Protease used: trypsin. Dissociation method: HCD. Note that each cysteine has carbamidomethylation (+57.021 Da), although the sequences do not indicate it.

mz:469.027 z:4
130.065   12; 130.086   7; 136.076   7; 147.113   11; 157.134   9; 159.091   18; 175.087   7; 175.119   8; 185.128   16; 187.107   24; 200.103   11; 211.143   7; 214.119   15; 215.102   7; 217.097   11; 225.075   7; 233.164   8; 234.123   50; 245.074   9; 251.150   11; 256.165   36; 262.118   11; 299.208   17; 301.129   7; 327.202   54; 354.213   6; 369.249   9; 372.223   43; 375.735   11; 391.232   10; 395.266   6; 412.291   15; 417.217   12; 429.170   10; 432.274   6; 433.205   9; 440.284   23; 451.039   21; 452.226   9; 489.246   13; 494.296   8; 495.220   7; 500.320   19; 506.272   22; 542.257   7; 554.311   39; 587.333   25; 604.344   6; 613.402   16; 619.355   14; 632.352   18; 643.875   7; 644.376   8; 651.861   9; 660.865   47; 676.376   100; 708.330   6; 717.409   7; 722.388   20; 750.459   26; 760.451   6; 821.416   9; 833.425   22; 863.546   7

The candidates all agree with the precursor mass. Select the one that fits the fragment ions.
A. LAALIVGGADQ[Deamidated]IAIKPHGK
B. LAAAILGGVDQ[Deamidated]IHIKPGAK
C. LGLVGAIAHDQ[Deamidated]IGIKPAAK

Candidate B, LAAAILGGVDQ[Deamidated]IHIKPGAK.

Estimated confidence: 0.99
Peak annotations:
327.202 b4
660.865 y13++
372.223 y4
554.311 y10++
256.165 b3
750.459 y7
587.333 y18+++
187.107 int VD-CO
440.284 b5
500.320 y5
632.352 y12++
299.208 a4
613.402 y6
185.128 b2
412.291 a5
214.119 int AAA
147.113 y1
375.735 y7++
251.150 int IH
245.074 int DQ[Deamidated]
651.861 y13-H2O++
157.134 a2
369.249 int AAIL
130.086 y1-NH3
495.220 int DQ[Deamidated]IH
717.409 y14++
215.102 int VD
863.546 y8
432.274 y8++
354.213 y4-H2O